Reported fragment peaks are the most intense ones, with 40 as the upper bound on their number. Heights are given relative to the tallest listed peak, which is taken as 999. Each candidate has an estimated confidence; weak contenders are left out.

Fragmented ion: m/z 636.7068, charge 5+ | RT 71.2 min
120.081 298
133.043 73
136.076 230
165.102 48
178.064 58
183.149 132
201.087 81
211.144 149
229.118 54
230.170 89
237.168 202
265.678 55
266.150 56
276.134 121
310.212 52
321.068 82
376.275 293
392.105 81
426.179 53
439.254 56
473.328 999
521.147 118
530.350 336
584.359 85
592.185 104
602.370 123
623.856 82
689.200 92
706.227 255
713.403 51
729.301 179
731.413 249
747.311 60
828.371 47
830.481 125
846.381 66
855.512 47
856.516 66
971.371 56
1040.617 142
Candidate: C[Carbamidomethyl]C[Carbamidomethyl]AEANPPAC[Carbamidomethyl]YGTVLAEFQPLVEEPK[TMT6plex]
ID confidence: 90%
Molecular formula: C136[13C]4H216N33[15N]O44S3; Cleavages seen: 12 of 25; Organism: Mus musculus; Order taken from the database: P7-A9, C10-Q19, P20-L21
Assignments:
imm(F) 120.08
a1 133.04
imm(Y) 136.08
PL-28 internal 183.15
AE internal 201.09
PL internal 211.14
VE internal 229.12
intact tag 230.17
y2^2+ 237.17
PPA internal 266.15
FQ internal 276.13
PLV internal 310.21
b2 321.07
y1 376.28
b3 392.11
PPAC[Carbamidomethyl] internal 426.18
PLVE internal 439.25
y2 473.33
b4 521.15
y3-18 584.36
b5 592.19
y3 602.37
b6-17 689.20
b6 706.23
y4-18 713.40
y4 731.41
y5 830.48
b9 971.37
y7 1040.62

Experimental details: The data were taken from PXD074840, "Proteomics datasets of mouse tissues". The sample analysed here came from Mus musculus. Digestion: trypsin. Instrument: Orbitrap Exploris 240 (fragmentation by HCD).